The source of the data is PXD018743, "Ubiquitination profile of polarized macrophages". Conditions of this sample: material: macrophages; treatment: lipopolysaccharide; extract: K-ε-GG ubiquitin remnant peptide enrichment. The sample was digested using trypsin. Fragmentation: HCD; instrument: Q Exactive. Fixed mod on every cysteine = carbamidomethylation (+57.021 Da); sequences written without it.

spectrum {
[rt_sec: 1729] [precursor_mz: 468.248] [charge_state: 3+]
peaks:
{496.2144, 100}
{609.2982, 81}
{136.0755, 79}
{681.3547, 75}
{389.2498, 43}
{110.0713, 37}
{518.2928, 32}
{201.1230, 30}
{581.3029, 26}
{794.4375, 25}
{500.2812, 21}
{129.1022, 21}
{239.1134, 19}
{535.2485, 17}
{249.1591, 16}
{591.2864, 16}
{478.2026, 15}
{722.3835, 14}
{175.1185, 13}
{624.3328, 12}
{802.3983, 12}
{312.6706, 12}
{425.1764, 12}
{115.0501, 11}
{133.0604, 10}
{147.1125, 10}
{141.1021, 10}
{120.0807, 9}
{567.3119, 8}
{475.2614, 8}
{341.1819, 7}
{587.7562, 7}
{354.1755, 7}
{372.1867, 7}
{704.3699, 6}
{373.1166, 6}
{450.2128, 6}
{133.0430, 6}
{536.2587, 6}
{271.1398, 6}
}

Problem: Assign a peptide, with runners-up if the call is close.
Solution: {"HTEGAILYEK[GG]K": "99%"}

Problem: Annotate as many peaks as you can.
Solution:
m/z 110.0713: immonium H
m/z 129.1022: y_1-H2O
m/z 136.0755: immonium Y
m/z 147.1125: y_1
m/z 239.1134: b_2
m/z 341.1819: y_4++
m/z 354.1755: int EK[GG]-H2O
m/z 372.1867: int EK[GG]
m/z 389.2498: y_2
m/z 425.1764: b_4
m/z 478.2026: b_5-H2O
m/z 496.2144: b_5
m/z 500.2812: y_3-H2O
m/z 518.2928: y_3
m/z 535.2485: int YEK[GG]
m/z 581.3029: a_6
m/z 591.2864: b_6-H2O
m/z 609.2982: b_6
m/z 624.3328: y_10-H2O++
m/z 681.3547: y_4
m/z 704.3699: b_7-H2O
m/z 722.3835: b_7
m/z 794.4375: y_5

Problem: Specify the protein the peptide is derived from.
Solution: SH2 domain-containing protein 3C (Sh2d3c, Q9QZS8), residues 705 to 715.